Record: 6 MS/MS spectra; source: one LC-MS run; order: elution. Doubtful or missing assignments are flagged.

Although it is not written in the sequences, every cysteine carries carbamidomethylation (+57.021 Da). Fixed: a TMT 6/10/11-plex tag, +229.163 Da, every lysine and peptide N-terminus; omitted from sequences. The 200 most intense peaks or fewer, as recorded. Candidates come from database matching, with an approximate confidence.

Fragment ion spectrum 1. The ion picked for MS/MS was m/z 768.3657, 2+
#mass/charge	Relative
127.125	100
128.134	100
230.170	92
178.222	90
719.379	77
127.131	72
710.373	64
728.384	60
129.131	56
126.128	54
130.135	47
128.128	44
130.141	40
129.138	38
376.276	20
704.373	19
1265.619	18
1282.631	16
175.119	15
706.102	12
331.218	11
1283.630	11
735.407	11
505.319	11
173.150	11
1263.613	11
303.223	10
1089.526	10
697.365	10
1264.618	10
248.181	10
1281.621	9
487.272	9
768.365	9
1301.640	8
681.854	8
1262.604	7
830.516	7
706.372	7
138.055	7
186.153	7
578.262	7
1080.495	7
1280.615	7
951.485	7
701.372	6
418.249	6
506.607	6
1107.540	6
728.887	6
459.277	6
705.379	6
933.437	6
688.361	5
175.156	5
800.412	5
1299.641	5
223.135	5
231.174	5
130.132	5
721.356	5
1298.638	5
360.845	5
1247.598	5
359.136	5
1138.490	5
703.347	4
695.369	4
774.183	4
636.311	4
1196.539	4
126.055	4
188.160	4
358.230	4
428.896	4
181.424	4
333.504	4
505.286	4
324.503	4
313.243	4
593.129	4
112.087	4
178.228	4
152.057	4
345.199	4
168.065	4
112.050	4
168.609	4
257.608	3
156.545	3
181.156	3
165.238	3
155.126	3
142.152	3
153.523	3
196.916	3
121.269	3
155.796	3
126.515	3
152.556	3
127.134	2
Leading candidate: TSS[Phospho]SETEEK
Probability: 75%
Lower-ranked matches: TSSS[Phospho]ETEEK, 20%
The fragments leave the site open.
Protein's organism: Mus musculus
Measured neutral mass: 1534.717 Da
Peaks accounted for, assuming the first: 126.128 (tag reporter); 127.125 (tag reporter); 127.131 (tag reporter); 127.134 (tag reporter); 128.128 (tag reporter); 128.134 (tag reporter); 129.131 (tag reporter); 129.138 (tag reporter); 130.132 (tag reporter); 130.135 (tag reporter); 130.141 (tag reporter); 230.170 (whole tag); 231.174 (whole tag 13C); 303.223 (a(1)); 331.218 (b(1)); 376.276 (y(1)); 418.249 (b(2)); 487.272 (b(3)-H3PO4); 505.319 (y(2)); 703.347 (b(5)-H3PO4); 719.379 (p-H3PO4++); 735.407 (y(4)); 768.365 (p++); 933.437 (b(7)-H3PO4); 951.485 (y(6)); 1107.540 (y(8)-H3PO4)

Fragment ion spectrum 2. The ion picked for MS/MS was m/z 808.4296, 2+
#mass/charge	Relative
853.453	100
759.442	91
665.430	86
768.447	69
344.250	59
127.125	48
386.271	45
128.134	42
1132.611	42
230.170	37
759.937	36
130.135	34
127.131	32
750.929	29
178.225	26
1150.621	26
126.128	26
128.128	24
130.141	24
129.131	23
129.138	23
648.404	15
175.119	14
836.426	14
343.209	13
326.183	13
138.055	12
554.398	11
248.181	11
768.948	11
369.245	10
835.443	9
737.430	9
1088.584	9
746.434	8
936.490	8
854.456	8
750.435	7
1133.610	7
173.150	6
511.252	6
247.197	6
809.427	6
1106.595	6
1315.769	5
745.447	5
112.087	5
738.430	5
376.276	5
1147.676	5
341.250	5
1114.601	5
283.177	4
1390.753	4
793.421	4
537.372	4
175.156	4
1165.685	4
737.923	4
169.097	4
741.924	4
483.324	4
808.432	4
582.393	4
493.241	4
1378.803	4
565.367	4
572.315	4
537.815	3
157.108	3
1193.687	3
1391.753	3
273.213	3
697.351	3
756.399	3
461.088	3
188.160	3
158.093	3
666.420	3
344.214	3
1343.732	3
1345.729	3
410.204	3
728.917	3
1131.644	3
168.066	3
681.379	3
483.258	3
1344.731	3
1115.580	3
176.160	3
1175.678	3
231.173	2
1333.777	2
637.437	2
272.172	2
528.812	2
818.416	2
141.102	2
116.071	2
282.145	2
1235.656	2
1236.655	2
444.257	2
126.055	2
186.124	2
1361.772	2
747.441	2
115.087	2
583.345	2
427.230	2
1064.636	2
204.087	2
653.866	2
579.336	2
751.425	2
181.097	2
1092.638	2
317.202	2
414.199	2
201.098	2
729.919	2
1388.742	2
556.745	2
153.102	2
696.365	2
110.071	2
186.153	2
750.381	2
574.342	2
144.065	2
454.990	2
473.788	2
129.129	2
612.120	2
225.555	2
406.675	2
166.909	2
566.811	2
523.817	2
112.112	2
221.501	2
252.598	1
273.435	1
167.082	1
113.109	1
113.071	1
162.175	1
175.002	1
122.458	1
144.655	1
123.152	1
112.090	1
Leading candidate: RPVT[Phospho]PPSQTPAR
Probability: 99%
Explained intensity: 62%
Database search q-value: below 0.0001
Protein's organism: Mus musculus
Measured neutral mass: 1614.845 Da
Stretches of unproven order: P6-S7, P10-A11
Peaks accounted for: 112.087 (R-NH3 immonium); 126.128 (tag reporter); 127.125 (tag reporter); 127.131 (tag reporter); 128.128 (tag reporter); 128.134 (tag reporter); 129.129 (tag reporter); 129.131 (tag reporter); 129.138 (tag reporter); 130.135 (tag reporter); 130.141 (tag reporter); 141.102 (internal PA-CO); 157.108 (y(1)-H2O); 158.093 (y(1)-NH3); 169.097 (internal PA); 175.119 (y(1)); 230.170 (whole tag); 231.173 (whole tag 13C); 282.145 (internal PPS); 326.183 (y(3)-NH3); 343.209 (y(3)); 344.214 (y(3) 13C); 386.271 (b(1)); 410.204 (internal PPSQ); 414.199 (internal PSQT); 427.230 (y(8)++); 444.257 (y(4)); 473.788 (b(7)-H3PO4++); 483.324 (b(2)); 511.252 (internal PPSQT); 537.815 (b(8)-H3PO4++); 554.398 (a(3)); 565.367 (b(3)-NH3); 566.811 (y(11)-H3PO4++); 572.315 (y(5)); 582.393 (b(3)); 665.430 (b(4)-H3PO4); 756.399 (y(7)); 759.442 (p-H3PO4++); 759.937 (p-H3PO4++ 13C); 808.432 (p++); 835.443 (y(8)-H2O); 836.426 (y(8)-NH3); 853.453 (y(8)); 854.456 (y(8) 13C); 936.490 (y(9)-H3PO4); 1132.611 (y(11)-H3PO4); 1133.610 (y(11)-H3PO4 13C); 1175.678 (b(9)-H3PO4)

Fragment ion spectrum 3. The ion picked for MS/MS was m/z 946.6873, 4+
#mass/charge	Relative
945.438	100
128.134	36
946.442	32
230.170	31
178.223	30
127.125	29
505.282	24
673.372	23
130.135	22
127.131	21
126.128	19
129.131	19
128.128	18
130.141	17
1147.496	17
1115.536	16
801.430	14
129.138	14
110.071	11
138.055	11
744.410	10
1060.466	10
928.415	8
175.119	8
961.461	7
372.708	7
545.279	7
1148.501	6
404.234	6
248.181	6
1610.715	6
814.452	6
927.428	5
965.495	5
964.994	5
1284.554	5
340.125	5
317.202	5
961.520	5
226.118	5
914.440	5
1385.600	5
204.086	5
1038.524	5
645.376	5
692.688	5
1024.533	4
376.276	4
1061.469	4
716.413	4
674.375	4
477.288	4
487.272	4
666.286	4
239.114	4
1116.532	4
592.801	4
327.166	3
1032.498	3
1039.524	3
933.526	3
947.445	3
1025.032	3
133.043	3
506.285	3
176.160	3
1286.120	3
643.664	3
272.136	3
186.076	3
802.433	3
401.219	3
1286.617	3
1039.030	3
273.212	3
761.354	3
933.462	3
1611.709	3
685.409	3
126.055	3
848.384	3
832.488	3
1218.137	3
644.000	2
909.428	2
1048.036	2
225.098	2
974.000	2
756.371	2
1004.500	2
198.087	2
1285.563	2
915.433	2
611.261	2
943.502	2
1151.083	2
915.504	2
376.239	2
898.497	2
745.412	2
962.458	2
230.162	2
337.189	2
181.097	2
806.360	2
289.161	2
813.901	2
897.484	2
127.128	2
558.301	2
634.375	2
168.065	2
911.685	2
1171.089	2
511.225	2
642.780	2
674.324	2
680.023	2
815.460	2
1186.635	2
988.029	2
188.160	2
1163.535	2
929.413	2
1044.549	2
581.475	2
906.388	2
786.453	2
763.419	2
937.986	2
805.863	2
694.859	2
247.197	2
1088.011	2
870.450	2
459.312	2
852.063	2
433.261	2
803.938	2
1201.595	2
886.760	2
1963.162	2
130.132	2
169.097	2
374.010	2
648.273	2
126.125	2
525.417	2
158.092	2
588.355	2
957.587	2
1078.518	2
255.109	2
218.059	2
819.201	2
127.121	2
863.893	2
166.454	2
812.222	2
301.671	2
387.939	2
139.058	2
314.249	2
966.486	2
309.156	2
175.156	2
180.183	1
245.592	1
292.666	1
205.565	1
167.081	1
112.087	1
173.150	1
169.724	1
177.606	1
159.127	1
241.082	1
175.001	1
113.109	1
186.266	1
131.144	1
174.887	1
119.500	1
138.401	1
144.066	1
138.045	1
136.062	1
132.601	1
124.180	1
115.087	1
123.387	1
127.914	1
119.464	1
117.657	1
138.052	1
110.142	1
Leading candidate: SSTPAAGCAT[Phospho]PTEKEFPQTHSDPSSEQQNR
Probability: 95%
Explained intensity: 60%
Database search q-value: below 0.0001
Protein's organism: Mus musculus
Measured neutral mass: 3782.720 Da
Stretches of unproven order: P4-A5, P11-F16, P17-Q18, D22-P23
Peaks accounted for: 110.071 (H immonium); 112.087 (R-NH3 immonium); 126.125 (tag reporter); 126.128 (tag reporter); 127.121 (tag reporter); 127.125 (tag reporter); 127.128 (tag reporter); 127.131 (tag reporter); 128.128 (tag reporter); 128.134 (tag reporter); 129.131 (tag reporter); 129.138 (tag reporter); 130.132 (tag reporter); 130.135 (tag reporter); 130.141 (tag reporter); 131.144 (tag reporter); 133.043 (C(cam) immonium); 158.092 (y(1)-NH3); 169.097 (internal PA); 175.119 (y(1)); 218.059 (internal GC); 225.098 (internal HS); 226.118 (internal PQ); 230.170 (whole tag); 239.114 (internal TH); 272.136 (y(2)-NH3); 289.161 (y(2)); 309.156 (internal PQT-H2O); 317.202 (b(1)); 327.166 (internal PQT); 340.125 (internal HSD); 376.239 (a(2)); 404.234 (b(2)); 477.288 (a(3)); 487.272 (b(3)-H2O); 505.282 (b(3)); 506.285 (b(3) 13C); 545.279 (y(4)); 588.355 (internal TEK); 634.375 (internal KEF); 642.780 (y(11)++); 645.376 (a(5)); 666.286 (internal PQTHSD); 673.372 (b(5)); 674.324 (y(5)); 674.375 (b(5) 13C); 685.409 (internal PTEK); 716.413 (a(6)); 744.410 (b(6)); 745.412 (b(6) 13C); 761.354 (y(6)); 763.419 (internal EKEF); 801.430 (b(7)); 802.433 (b(7) 13C); 805.863 (y(14)++); 806.360 (y(14)++ 13C); 814.452 (internal PTEKE); 815.460 (internal PTEKE 13C); 848.384 (y(7)); 927.428 (y(8)-H2O); 928.415 (y(8)-NH3); 929.413 (y(8)-NH3 13C); 933.462 (a(8)); 961.461 (b(8)); 961.520 (internal PTEKEF); 962.458 (b(8) 13C); 964.994 (b(15)-H3PO4++); 965.495 (b(15)-H3PO4++ 13C); 1004.500 (a(9)); 1032.498 (b(9)); 1038.524 (b(16)-H3PO4++); 1039.030 (b(16)-H3PO4++ 13C); 1039.524 (b(16)-H3PO4++ 13C2); 1060.466 (y(9)); 1061.469 (y(9) 13C); 1078.518 (b(16)-H2O++); 1115.536 (b(10)-H3PO4); 1116.532 (b(10)-H3PO4 13C); 1147.496 (y(10)); 1148.501 (y(10) 13C); 1151.083 (b(18)-H3PO4++); 1284.554 (y(11)); 1285.563 (y(11) 13C); 1286.120 (y(20)++); 1286.617 (y(20)++ 13C); 1385.600 (y(12)); 1610.715 (y(14)); 1611.709 (y(14) 13C)

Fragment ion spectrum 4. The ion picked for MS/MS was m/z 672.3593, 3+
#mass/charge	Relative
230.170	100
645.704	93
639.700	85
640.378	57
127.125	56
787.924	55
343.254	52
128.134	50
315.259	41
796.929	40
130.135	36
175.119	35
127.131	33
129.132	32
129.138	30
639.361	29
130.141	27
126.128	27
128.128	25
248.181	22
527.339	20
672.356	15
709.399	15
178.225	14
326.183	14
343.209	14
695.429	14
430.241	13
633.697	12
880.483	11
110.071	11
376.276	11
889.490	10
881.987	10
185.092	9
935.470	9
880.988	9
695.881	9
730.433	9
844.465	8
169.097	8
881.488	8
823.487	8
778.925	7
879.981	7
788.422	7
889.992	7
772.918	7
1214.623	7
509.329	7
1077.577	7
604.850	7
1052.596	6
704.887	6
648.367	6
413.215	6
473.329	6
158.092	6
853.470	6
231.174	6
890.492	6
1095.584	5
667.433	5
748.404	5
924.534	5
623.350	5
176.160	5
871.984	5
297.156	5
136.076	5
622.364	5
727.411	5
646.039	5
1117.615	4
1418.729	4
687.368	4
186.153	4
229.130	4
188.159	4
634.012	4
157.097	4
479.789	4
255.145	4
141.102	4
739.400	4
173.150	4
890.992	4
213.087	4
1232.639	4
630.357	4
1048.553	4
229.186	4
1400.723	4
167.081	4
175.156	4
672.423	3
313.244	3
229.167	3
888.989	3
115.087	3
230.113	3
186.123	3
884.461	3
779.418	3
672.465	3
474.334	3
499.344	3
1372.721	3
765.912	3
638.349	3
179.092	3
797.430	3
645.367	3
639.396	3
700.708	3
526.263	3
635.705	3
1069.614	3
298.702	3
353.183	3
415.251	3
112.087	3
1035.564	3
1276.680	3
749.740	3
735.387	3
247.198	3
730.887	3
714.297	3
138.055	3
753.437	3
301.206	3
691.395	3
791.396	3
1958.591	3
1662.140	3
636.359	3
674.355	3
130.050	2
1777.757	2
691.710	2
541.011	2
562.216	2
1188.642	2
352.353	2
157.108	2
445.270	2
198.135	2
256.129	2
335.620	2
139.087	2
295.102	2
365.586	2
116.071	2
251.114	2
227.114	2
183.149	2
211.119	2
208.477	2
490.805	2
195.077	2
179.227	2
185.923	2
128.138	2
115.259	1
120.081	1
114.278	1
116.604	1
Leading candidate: LPSPAQTQRS[Phospho]PLSPAR
Probability: 99%
Explained intensity: 63%
Protein's organism: Mus musculus
Measured neutral mass: 2014.056 Da
Stretches of unproven order: P2-S3, P4-A5, P11-L12, P14-A15
Peaks accounted for: 112.087 (R-NH3 immonium); 126.128 (tag reporter); 127.125 (tag reporter); 127.131 (tag reporter); 128.128 (tag reporter); 128.134 (tag reporter); 128.138 (tag reporter); 129.132 (tag reporter); 129.138 (tag reporter); 130.135 (tag reporter); 130.141 (tag reporter); 141.102 (internal PA-CO); 157.097 (internal PS-CO); 157.108 (y(1)-H2O); 158.092 (y(1)-NH3); 167.081 (internal PS-H2O); 169.097 (internal PA); 175.119 (y(1)); 185.092 (internal PS); 229.130 (y(2)-NH3); 230.113 (internal QT); 230.170 (whole tag); 231.174 (whole tag 13C); 256.129 (internal SPA); 297.156 (internal PAQ); 315.259 (a(1)); 326.183 (y(3)-NH3); 343.209 (y(3)); 343.254 (b(1)); 353.183 (internal PSPA); 413.215 (y(4)-NH3); 430.241 (y(4)); 499.344 (a(3)); 509.329 (b(3)-H2O); 526.263 (internal PAQTQ); 527.339 (b(3)); 604.850 (b(9)++); 622.364 (y(6)-H2O); 623.350 (y(6)-NH3); 639.361 (b(10)-H3PO4++); 639.700 (p-H3PO4+++); 640.378 (y(6)); 667.433 (a(5)); 672.356 (p+++); 695.429 (b(5)); 695.881 (y(13)-H3PO4++); 709.399 (y(7)-H3PO4); 739.400 (y(14)-H3PO4++); 787.924 (y(15)-H3PO4++); 788.422 (y(15)-H3PO4++ 13C); 823.487 (b(6)); 871.984 (b(15)-H3PO4++); 924.534 (b(7)); 1035.564 (b(8)-NH3); 1052.596 (b(8))

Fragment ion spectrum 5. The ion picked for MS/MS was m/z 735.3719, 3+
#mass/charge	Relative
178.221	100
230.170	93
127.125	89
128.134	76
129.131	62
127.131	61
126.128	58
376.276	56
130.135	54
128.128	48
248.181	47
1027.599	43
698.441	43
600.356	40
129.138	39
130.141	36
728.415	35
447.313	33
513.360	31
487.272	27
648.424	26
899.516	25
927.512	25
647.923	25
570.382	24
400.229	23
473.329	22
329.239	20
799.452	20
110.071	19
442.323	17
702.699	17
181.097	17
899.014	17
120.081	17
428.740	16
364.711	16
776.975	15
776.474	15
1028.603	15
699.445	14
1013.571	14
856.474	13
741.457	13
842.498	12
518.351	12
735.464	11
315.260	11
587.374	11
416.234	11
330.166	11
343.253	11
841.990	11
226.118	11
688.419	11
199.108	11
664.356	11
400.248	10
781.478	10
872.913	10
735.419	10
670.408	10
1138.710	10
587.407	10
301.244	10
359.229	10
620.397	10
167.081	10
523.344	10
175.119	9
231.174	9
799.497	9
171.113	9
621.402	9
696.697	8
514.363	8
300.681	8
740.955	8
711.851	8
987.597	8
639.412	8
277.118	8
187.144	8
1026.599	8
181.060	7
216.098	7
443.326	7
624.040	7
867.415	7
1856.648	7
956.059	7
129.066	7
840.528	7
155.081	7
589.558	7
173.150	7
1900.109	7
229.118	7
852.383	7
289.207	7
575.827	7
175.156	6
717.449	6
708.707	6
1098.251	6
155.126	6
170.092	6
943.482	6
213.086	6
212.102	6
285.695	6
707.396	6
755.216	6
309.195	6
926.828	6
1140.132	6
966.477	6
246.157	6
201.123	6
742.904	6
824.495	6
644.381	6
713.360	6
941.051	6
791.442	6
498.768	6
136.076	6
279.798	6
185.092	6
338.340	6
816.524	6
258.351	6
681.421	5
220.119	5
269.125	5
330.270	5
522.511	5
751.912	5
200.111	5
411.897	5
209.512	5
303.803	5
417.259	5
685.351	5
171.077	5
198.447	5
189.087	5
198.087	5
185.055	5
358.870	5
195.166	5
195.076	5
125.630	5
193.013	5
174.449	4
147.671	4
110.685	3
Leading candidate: ADALQAGASQFETS[Phospho]AAK
Probability: 80%
Lower-ranked matches: ADALQAGASQFET[Phospho]SAAK, 15%
The fragments leave the site open.
Measured neutral mass: 2203.094 Da
Peaks accounted for, assuming the first: 120.081 (F immonium); 126.128 (tag reporter); 127.125 (tag reporter); 127.131 (tag reporter); 128.128 (tag reporter); 128.134 (tag reporter); 129.131 (tag reporter); 129.138 (tag reporter); 130.135 (tag reporter); 130.141 (tag reporter); 198.087 (internal GAS-H2O); 216.098 (internal GAS); 230.170 (whole tag); 231.174 (whole tag 13C); 376.276 (y(1)); 416.234 (b(2)); 447.313 (y(2)); 487.272 (b(3)); 518.351 (y(3)); 587.374 (y(4)-H3PO4); 600.356 (b(4)); 685.351 (y(4)); 688.419 (y(5)-H3PO4); 728.415 (b(5)); 799.452 (b(6)); 856.474 (b(7)); 899.516 (a(8)); 927.512 (b(8))

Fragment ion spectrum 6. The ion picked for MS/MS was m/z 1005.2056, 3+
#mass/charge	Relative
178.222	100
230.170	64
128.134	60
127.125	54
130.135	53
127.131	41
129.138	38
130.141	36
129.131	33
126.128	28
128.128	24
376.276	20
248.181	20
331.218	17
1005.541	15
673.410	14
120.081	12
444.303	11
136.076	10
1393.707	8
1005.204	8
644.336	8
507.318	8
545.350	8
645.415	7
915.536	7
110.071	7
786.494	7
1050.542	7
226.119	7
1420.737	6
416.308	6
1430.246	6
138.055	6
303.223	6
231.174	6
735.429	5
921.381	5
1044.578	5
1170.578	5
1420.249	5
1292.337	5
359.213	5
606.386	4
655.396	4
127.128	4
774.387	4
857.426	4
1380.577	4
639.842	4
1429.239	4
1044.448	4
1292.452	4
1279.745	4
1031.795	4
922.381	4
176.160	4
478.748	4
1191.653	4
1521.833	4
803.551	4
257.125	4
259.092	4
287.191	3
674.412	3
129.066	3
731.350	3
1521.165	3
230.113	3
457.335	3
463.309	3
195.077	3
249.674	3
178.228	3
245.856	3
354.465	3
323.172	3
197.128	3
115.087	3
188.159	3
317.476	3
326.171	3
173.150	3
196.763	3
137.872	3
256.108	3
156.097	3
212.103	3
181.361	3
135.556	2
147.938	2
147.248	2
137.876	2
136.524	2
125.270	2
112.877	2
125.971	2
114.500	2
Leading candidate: TITQIEEFSDVNEGEKEVMK
Probability: 99%
Explained intensity: 64%
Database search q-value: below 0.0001
Protein's organism: Mus musculus
Measured neutral mass: 3012.595 Da
Stretches of unproven order: S9-D10, N12-K16
Peaks accounted for: 120.081 (F immonium); 126.128 (tag reporter); 127.125 (tag reporter); 127.128 (tag reporter); 127.131 (tag reporter); 128.128 (tag reporter); 128.134 (tag reporter); 129.131 (tag reporter); 129.138 (tag reporter); 130.135 (tag reporter); 130.141 (tag reporter); 230.170 (whole tag); 231.174 (whole tag 13C); 303.223 (a(1)); 331.218 (b(1)); 359.213 (y(4)-H2O++); 376.276 (y(1)); 416.308 (a(2)); 444.303 (b(2)); 507.318 (y(2)); 545.350 (b(3)); 606.386 (y(3)); 645.415 (a(4)); 655.396 (b(4)-H2O); 673.410 (b(4)); 674.412 (b(4) 13C); 735.429 (y(4)); 786.494 (b(5)); 915.536 (b(6)); 1005.204 (p+++); 1005.541 (p+++ 13C); 1044.578 (b(7)); 1191.653 (b(8)); 1393.707 (b(10)); 1521.833 (y(9))

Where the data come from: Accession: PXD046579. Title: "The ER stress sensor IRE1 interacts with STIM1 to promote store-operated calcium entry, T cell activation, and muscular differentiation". The material is from Mus musculus. Protease: trypsin. MS instrument: Orbitrap Fusion Lumos | fragmentation: HCD.